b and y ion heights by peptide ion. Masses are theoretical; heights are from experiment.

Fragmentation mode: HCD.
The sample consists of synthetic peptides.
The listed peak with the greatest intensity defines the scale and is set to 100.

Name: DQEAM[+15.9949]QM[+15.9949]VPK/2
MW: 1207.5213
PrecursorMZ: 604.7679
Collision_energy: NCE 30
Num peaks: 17
147.113 9 y1
244.093 75 b2
244.166 100 y2
343.234 13 y3
373.135 26 b3
383.185 4 y6++
418.704 2 y7++
444.173 7 b4
490.269 11 y4
547.254 2 y9++
591.208 3 b5
618.328 17 y5
719.266 4 b6
765.363 30 y6
836.400 47 y7
866.302 7 b7
965.443 51 y8

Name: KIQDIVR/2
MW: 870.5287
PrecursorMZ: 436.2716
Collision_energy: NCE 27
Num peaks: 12
175.119 13 y1
242.186 8 b2
274.187 4 y2
370.245 3 b3
372.224 2 y6++
387.271 19 y3
485.272 7 b4
502.298 20 y4
598.356 2 b5
630.357 100 y5
697.424 3 b6
743.441 58 y6

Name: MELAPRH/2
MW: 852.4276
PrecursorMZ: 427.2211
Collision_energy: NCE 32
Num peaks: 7
156.077 12 y1
261.090 61 b2
374.174 10 b3
409.231 54 y3
480.268 54 y4
593.352 100 y5
722.394 52 y6

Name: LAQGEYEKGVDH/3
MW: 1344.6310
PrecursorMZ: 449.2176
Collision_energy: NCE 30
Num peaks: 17
156.077 100 y1
185.128 58 b2
271.104 40 y2
278.148 6 y5++
313.187 4 b3
370.172 6 y3
424.201 33 y7++
427.194 50 y4
488.722 8 y8++
517.233 98 y9++
555.289 33 y5
581.262 54 y10++
616.781 88 y11++
684.331 23 y6
847.394 29 y7
976.437 10 y8
1033.458 54 y9

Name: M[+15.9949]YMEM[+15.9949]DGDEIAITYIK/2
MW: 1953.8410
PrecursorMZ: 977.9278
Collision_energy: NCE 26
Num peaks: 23
147.113 25 y1
260.197 29 y2
311.106 65 b2
423.260 26 y3
442.146 72 b3
524.308 100 y4
571.189 28 b4
637.392 39 y5
708.429 57 y6
718.224 19 b5
757.358 7 y13++
821.513 16 y7
822.878 24 y14++
950.556 20 y8
1005.300 7 b8
1065.583 10 y9
1122.604 47 y10
1134.342 6 b9
1237.631 51 y11
1318.464 8 b11
1384.667 41 y12
1513.709 36 y13
1644.750 11 y14

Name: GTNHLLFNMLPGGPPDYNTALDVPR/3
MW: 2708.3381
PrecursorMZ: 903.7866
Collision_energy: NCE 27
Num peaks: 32
272.172 9 y2
371.240 13 y3
410.178 1 b4
449.233 4 b8++
486.267 5 y4
514.753 9 b9++
523.262 5 b5
571.295 2 b10++
599.351 4 y5
630.815 3 y11++
636.346 6 b6
670.388 4 y6
679.341 64 y12++
707.852 7 y13++
736.362 1 y14++
771.436 4 y7
783.415 6 b7
784.889 100 y15++
841.431 5 y16++
885.479 6 y8
897.458 10 b8
1028.498 21 b9
1048.542 5 y9
1141.582 33 b10
1163.569 2 y10
1260.622 9 y11
1295.656 1 b12
1352.678 8 b13
1357.675 7 y12
1414.696 2 y13
1471.718 3 y14
1568.770 17 y15

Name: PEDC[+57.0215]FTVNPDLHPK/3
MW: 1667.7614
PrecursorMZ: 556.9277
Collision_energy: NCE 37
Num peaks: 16
147.113 9 y1
227.103 25 b2
244.166 71 y2
342.130 68 b3
353.698 47 y6++
381.224 26 y3
494.309 39 y4
502.160 87 b4
609.336 32 y5
649.229 37 b5
706.388 100 y6
750.276 23 b6
820.431 30 y7
849.345 2 b7
919.500 6 y8
1020.547 2 y9

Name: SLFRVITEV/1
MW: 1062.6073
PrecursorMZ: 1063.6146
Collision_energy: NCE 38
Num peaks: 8
201.123 69 b2
348.192 34 b3
504.293 100 b4
603.361 16 b5
716.445 23 b6
817.493 10 b7
863.499 9 y7
946.536 25 b8

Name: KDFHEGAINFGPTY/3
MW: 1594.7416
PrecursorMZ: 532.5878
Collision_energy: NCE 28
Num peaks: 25
182.081 100 y1
244.129 2 b2
264.632 2 b4++
283.129 20 y2
329.153 6 b5++
357.664 5 b6++
380.182 23 y3
391.198 2 b3
393.182 11 b7++
437.203 5 y4
449.725 8 b8++
506.746 53 b9++
528.257 9 b4
580.280 19 b10++
584.271 2 y5
608.791 90 b11++
657.317 16 b12++
676.817 2 y12++
707.841 30 b13++
714.321 2 b6
785.358 9 b7
898.442 8 b8
1012.485 9 b9
1159.553 5 b10
1216.575 9 b11